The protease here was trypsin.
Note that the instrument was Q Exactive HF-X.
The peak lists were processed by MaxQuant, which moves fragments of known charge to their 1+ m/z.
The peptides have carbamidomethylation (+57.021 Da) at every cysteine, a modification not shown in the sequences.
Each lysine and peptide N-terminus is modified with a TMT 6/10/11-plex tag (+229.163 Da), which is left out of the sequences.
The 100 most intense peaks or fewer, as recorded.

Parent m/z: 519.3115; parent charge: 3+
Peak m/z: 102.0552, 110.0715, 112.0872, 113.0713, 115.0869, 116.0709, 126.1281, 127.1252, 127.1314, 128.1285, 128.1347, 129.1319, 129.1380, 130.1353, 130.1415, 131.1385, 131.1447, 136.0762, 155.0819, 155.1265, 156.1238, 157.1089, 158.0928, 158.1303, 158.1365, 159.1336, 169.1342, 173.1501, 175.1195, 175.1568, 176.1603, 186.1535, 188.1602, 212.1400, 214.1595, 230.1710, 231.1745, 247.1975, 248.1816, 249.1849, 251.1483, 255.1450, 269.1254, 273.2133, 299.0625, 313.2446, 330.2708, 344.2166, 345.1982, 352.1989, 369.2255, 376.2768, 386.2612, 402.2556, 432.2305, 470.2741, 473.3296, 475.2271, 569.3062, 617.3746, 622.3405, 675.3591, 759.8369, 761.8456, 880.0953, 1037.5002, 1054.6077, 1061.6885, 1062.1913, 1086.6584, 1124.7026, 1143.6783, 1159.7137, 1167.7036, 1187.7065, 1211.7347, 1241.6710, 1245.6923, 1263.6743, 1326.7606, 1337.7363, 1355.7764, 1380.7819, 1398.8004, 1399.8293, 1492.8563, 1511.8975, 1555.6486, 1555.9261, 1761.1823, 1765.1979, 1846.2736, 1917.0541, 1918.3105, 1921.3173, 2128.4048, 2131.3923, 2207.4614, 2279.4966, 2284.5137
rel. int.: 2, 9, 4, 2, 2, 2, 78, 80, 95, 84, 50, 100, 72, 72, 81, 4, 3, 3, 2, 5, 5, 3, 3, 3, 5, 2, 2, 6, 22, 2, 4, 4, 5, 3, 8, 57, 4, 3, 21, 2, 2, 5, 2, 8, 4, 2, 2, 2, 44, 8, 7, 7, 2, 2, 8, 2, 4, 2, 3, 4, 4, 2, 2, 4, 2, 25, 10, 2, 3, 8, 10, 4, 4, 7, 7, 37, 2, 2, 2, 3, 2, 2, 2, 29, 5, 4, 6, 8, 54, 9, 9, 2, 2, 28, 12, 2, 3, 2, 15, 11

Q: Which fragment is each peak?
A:
175.1195,y1
369.2255,y3
470.2741,y4
1124.7026,y8
1211.7347,y9
345.1982,b1
432.2305,b2
1086.6584,b6
1187.7065,b7
157.1089,y1-18
158.0928,y1-17
255.1450,y2-17
352.1989,y3-17
1159.7137,a7
1555.9261,prec
112.0872,imm R-17
230.1710,tag ion
126.1281,reporter ion
127.1252,reporter ion
127.1314,reporter ion
128.1285,reporter ion
128.1347,reporter ion
129.1319,reporter ion
129.1380,reporter ion
130.1353,reporter ion
130.1415,reporter ion
131.1385,reporter ion
131.1447,reporter ion
231.1745,tag ion 13C

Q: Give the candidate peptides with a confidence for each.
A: N[Deamidated]SPVTKTPPR
P(correct): 98%
Could also be: none in contention

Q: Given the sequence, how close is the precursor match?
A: Calculated m/z: 519.3118; error: -0.6 ppm.

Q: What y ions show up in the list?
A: y1, y3, y4, y8 and y9.

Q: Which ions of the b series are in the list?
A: b1, b2, b6 and b7.